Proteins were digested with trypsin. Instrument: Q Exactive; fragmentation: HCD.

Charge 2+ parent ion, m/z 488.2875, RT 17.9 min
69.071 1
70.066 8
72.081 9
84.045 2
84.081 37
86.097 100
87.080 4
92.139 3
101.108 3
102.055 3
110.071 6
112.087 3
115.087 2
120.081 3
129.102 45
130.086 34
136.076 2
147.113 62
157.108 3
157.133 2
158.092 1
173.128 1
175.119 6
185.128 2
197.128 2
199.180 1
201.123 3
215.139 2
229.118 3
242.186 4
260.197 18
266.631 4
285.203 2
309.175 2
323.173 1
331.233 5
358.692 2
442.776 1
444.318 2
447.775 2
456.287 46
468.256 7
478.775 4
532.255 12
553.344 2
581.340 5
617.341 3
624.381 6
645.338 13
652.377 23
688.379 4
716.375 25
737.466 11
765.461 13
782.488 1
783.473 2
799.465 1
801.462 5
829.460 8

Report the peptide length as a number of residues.
The peptide is 8 residues long.

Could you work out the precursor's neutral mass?
The neutral mass is 974.560 Da, from (m/z − 1.00728) × 2.

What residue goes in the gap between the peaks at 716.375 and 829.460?
A gap of 113.085 fits leucine or isoleucine (L/I), residue mass 113.084.

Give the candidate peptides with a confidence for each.
RM(+15.99)VEIALK
Probability: 99%
Competing matches: nothing close

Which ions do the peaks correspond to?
[(86.10, "immonium L/I"), (147.11, "y1"), (456.29, "precursor-CH4SO++"), (129.10, "y1-H2O"), (84.08, "immonium K-NH3"), (130.09, "y1-NH3"), (716.38, "b6"), (652.38, "b6-CH4SO"), (260.20, "y2"), (765.46, "b7-CH4SO"), (645.34, "b5"), (532.26, "b4"), (72.08, "immonium V"), (829.46, "b7"), (468.26, "b4-CH4SO"), (581.34, "b5-CH4SO"), (801.46, "a7"), (331.23, "y3"), (688.38, "a6"), (266.63, "b4++"), (242.19, "y2-H2O"), (112.09, "immonium R-NH3"), (102.06, "immonium E"), (201.12, "internal-VE-CO"), (101.11, "immonium K"), (617.34, "a5"), (229.12, "internal-VE"), (157.13, "internal-IA-CO"), (84.05, "immonium E-H2O"), (358.69, "b6++"), (444.32, "y4"), (185.13, "internal-IA"), (323.17, "b5++")]